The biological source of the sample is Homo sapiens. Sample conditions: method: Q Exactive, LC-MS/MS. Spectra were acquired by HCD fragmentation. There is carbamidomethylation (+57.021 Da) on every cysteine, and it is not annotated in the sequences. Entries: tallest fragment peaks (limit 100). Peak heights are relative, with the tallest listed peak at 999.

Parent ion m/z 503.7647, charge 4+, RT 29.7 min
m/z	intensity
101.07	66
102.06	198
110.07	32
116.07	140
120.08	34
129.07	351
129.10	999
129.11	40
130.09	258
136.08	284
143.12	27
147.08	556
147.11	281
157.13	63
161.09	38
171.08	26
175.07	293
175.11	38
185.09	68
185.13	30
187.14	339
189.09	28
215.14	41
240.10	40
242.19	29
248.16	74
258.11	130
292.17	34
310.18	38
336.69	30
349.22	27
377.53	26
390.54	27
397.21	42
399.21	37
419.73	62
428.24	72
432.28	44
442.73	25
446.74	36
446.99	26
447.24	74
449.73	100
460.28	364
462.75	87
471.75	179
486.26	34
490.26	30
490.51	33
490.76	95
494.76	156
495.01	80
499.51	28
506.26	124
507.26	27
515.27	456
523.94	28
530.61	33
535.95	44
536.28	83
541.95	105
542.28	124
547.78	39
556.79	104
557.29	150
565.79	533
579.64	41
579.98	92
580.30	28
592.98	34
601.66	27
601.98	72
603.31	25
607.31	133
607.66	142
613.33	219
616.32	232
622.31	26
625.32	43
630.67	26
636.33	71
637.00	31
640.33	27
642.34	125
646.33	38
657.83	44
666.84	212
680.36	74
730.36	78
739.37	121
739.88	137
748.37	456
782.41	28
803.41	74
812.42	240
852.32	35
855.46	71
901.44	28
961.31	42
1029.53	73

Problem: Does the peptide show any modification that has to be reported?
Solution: No, none.

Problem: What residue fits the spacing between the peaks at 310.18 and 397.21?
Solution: The interval measures 87.03 and matches serine (S), residue mass 87.03.

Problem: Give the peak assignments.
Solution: y1-H2O 129.10 | a2 147.08 | y10 2+ 565.79 | y13 2+ 748.37 | y9 2+ 515.27 | int. TI-CO 187.14 | b2 175.07 | immonium Y 136.08 | y1 147.11 | y1-NH3 130.09 | y14 2+ 812.42 | y11 2+ 616.32 | y16 3+ 613.33 | y12 2+ 666.84 | y8 2+ 471.75 | y11-H2O 2+ 607.31 | b3-H2O 258.11 | y17 3+ 642.34 | y9-H2O 2+ 506.26 | y14 3+ isotope 542.28 | y13-H2O 2+ 739.37 | y14 3+ 541.95 | y10-H2O 2+ 556.79 | y8-H2O 2+ 462.75 | y14-H2O 2+ 803.41 | b6 680.36 | y9 1029.53 | y7 2+ 428.24 | y12-H2O 2+ 657.83 | y3 397.21 | y15 3+ 579.64 | int. TI 215.14 | immonium R 129.11 | y2 310.18 | int. ST-CO 161.09 | y2-H2O 292.17 | int. IK 242.19 | int. ST 189.09 | y10 3+ 377.53 | int. ST-H2O 171.08

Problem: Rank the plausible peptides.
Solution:
1. SSTIKYTTTSSSSRKSYK (very high, 99%)

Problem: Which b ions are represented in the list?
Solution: b2 and b6.

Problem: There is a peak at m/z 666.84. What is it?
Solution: m/z 666.84 represents y12 2+, namely the last 12 residues (TTTSSSSRKSYK), charge 2+.

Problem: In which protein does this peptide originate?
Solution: Keratin, type II cytoskeletal 6A (KRT6A, P02538), residues 546 to 563; the same sequence is also encoded elsewhere (other genes: 2).